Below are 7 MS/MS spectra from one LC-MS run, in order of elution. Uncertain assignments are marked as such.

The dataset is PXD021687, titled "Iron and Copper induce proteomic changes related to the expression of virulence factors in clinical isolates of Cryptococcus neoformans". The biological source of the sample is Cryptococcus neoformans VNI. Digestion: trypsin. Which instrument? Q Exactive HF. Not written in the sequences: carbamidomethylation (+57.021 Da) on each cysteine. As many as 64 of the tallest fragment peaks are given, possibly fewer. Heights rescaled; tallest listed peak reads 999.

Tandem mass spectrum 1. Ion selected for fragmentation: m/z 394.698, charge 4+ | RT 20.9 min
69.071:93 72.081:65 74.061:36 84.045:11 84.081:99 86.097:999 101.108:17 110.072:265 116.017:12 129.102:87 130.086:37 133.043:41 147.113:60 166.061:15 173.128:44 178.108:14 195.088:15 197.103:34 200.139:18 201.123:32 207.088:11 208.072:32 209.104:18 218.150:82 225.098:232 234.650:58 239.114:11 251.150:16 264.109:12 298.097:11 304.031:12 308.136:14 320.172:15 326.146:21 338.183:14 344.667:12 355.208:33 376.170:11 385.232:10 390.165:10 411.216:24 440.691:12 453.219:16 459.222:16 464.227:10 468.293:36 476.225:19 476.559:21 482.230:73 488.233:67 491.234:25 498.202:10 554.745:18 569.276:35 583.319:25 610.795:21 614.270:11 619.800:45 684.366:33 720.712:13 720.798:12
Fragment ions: {"y1 +K": 147.113, "y1^2": 74.061, "y2 +A": 218.150, "y3 +H": 355.208, "y3^2": 178.108, "y4 +L": 468.293, "y4^2": 234.650, "y5 +D": 583.319, "y6 +T": 684.366, "y7^2 +H": 411.216, "y8^2 +C": 491.234, "y10^2 +GV": 569.276, "y11^2 +T": 619.800, "y12^3 +H": 459.222, "y12^4": 344.667, "y13^3 +S": 488.233, "b2 +IS": 201.123, "b3 +H": 338.183, "b10^2": 554.745, "y1-H2O": 129.102, "y1-NH3": 130.086, "y2-H2O": 200.139, "y8-H2O^2": 482.230, "y11-H2O^2": 610.795, "b3-H2O": 320.172, "a2": 173.128, "int. SH-CO": 197.103, "int. SH-H2O": 207.088, "int. HA": 209.104, "int. SH": 225.098, "int. HT": 239.114, "int. LH": 251.150, "int. CH": 298.097, "int. SHT-H2O": 308.136, "int. SHT": 326.146, "V immonium": 72.081, "K-NH3 immonium": 84.081, "L/I immonium": 86.097, "K immonium": 101.108, "H immonium": 110.072, "C(cam) immonium": 133.043}
ID: ISHTGVCHTDLHAK (firm, 99%)
Intensity explained: 89%; Organism: Cryptococcus neoformans

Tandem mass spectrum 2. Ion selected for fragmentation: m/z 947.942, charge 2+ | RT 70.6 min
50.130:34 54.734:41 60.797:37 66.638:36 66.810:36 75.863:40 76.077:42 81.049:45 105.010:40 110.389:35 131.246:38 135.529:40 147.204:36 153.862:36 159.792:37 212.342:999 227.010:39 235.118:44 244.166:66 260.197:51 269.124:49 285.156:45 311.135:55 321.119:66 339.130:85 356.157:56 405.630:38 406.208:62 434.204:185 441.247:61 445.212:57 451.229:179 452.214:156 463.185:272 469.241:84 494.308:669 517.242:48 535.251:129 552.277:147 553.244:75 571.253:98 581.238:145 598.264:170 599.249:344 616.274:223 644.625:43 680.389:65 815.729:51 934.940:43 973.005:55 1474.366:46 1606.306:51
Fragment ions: {"y2 +IK": 260.197, "y4 +PH": 494.308, "y5 +W": 680.389, "b3 +NGP": 269.124, "b4 +S": 356.157, "b5 +L": 469.241, "b6 +M(ox)": 616.274, "b4-NH3": 339.130, "b5-H2O": 451.229, "b5-NH3": 452.214, "b6-CH4SO": 552.277, "b6-H2O": 598.264, "b6-NH3": 599.249, "a5": 441.247, "int. PSLM(ox)": 445.212}
ID: NGPSLM(ox)PGGSDDAWPHIK (good, 90%)
Intensity explained: 43%

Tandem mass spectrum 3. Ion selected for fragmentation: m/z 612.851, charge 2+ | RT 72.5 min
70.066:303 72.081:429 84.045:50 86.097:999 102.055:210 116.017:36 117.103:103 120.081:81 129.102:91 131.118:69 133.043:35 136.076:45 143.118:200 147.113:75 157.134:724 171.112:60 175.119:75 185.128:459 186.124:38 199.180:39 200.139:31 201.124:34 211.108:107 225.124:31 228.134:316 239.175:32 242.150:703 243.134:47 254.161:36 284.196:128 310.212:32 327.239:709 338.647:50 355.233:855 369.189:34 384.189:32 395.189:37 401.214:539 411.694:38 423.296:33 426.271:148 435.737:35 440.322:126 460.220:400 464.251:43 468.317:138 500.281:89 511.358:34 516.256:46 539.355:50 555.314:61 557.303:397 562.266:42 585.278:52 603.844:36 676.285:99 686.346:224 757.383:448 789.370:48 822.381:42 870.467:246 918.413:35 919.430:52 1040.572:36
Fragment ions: {"y1 +R": 175.119, "y3 +PE": 401.214, "y4 +V": 500.281, "y5 +G": 557.303, "y6 +E": 686.346, "y7 +A": 757.383, "y8 +I": 870.467, "y8^2": 435.737, "y10 +GI": 1040.572, "b2 +AI": 185.128, "b3 +G": 242.150, "b4 +I": 355.233, "b5 +I": 468.317, "b6 +A": 539.355, "y3-NH3": 384.189, "a2": 157.134, "a4": 327.239, "a5": 440.322, "a6": 511.358, "p-H2O^2": 603.844, "int. IG-CO": 143.118, "int. IG": 171.112, "int. IGI": 284.196, "P immonium": 70.066, "V immonium": 72.081, "E-H2O immonium": 84.045, "L/I immonium": 86.097, "E immonium": 102.055}
ID: AIGIIAEGVPER (firm, 99%)
Intensity explained: 77%; Organism: Cryptococcus neoformans

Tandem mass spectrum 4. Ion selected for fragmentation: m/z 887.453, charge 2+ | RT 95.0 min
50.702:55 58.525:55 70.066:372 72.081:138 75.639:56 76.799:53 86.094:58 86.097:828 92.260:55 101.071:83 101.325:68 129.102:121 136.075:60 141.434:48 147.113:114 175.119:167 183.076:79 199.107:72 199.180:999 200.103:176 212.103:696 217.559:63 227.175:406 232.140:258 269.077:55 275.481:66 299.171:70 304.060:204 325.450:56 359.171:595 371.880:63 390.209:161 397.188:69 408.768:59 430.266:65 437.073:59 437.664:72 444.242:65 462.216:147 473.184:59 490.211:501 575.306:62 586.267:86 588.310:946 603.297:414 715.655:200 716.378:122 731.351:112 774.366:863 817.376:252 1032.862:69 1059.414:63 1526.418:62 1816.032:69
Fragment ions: {"y1 +R": 175.119, "y2 +G": 232.140, "y4 +GT": 390.209, "y6 +PT": 588.310, "y9 +GGD": 817.376, "y15^2": 774.366, "b2 +II": 227.175, "b6": 716.378, "a2": 199.180, "int. PT": 199.107, "int. PN": 212.103, "int. IQG": 299.171, "int. PNF": 359.171, "int. PNFM": 490.211, "int. PNFMI": 603.297, "int. PNFMIQ": 731.351, "P immonium": 70.066, "L/I immonium": 86.097, "Q immonium": 101.071}
ID: IIPNFMIQGGDPTGTGR (good, 90%)
Intensity explained: 74%; Organism: Cryptococcus neoformans

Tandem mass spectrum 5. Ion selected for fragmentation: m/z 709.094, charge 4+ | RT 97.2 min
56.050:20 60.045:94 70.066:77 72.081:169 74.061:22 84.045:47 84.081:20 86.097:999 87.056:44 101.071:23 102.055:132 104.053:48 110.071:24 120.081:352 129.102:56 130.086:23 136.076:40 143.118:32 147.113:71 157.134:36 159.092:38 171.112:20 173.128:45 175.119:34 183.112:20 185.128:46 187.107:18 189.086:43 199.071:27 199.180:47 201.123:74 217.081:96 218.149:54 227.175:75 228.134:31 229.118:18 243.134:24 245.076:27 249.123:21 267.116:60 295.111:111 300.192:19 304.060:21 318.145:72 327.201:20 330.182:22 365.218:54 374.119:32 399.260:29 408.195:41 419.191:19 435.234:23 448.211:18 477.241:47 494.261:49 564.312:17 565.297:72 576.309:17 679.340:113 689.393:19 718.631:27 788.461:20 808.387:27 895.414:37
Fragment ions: {"y1 +K": 147.113, "y1^2": 74.061, "y2 +A": 218.149, "y3 +F": 365.218, "y3^2": 183.112, "y4 +E": 494.261, "y5 +A": 565.297, "y6 +N": 679.340, "y7 +E": 808.387, "y8 +S": 895.414, "y8^2": 448.211, "b2 +IA": 185.128, "b5 +LEH": 564.312, "y1-H2O": 129.102, "y1-NH3": 130.086, "y2-NH3": 201.123, "a2": 157.134, "int. SE-CO": 189.086, "int. SE-H2O": 199.071, "int. SE": 217.081, "int. EV": 229.118, "int. LE": 243.134, "int. PGY": 318.145, "int. AEFA": 419.191, "S immonium": 60.045, "P immonium": 70.066, "V immonium": 72.081, "E-H2O immonium": 84.045, "K-NH3 immonium": 84.081, "L/I immonium": 86.097, "N immonium": 87.056, "E immonium": 102.055, "M immonium": 104.053, "H immonium": 110.071, "F immonium": 120.081, "Y immonium": 136.076}
ID: IALEHEVDM(ox)IHPGYGFLSENAEFAK (good, 90%)
Intensity explained: 77%; Organism: Cryptococcus neoformans

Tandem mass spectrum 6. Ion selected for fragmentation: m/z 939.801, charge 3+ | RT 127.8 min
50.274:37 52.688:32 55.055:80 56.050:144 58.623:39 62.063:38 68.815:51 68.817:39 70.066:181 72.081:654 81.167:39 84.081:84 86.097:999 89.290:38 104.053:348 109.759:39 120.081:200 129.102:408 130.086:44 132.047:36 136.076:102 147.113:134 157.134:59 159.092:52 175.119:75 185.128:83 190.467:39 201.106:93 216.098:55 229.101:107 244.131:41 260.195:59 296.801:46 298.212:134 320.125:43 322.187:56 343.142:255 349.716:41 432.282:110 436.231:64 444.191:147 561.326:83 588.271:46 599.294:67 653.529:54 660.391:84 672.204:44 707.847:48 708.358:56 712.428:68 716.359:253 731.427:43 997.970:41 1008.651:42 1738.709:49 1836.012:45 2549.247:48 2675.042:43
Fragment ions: {"y1 +K": 147.113, "y2 +I": 260.195, "y4 +TA": 432.282, "y5 +E": 561.326, "y6 +V": 660.391, "y7 +A": 731.427, "y14^2": 716.359, "y1-H2O": 129.102, "y1-NH3": 130.086, "y6-NH3^2": 322.187, "y14-NH3^2": 707.847, "int. AI-CO": 157.134, "int. AI": 185.128, "int. PM-CO": 201.106, "int. NT": 216.098, "int. PM": 229.101, "int. TSM": 320.125, "int. PMN": 343.142, "int. PMNT": 444.191, "P immonium": 70.066, "V immonium": 72.081, "K-NH3 immonium": 84.081, "L/I immonium": 86.097, "M immonium": 104.053, "F immonium": 120.081, "Y immonium": 136.076}
ID: KITSMFGYDMVLPMNTGAEAVETAIK (good, 90%)
Intensity explained: 74%; Organism: Cryptococcus neoformans

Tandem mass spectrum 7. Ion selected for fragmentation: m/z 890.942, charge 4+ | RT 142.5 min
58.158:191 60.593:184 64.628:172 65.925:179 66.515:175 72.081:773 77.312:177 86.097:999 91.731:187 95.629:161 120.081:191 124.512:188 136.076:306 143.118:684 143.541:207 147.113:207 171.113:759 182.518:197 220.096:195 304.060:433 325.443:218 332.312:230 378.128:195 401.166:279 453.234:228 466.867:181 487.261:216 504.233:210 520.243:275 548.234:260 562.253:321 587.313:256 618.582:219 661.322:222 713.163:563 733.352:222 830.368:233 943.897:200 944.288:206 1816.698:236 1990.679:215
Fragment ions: {"y5": 587.313, "b2 +AV": 171.113, "b4 +DD": 401.166, "b5 +F": 548.234, "b6 +I": 661.322, "y6-NH3": 733.352, "a2": 143.118, "a5": 520.243, "int. DDF": 378.128, "V immonium": 72.081, "L/I immonium": 86.097, "F immonium": 120.081, "Y immonium": 136.076}
ID: AVDDFIAQLEPYLEKGDIIIDGGNSHYPDSIR (tentative, 60%)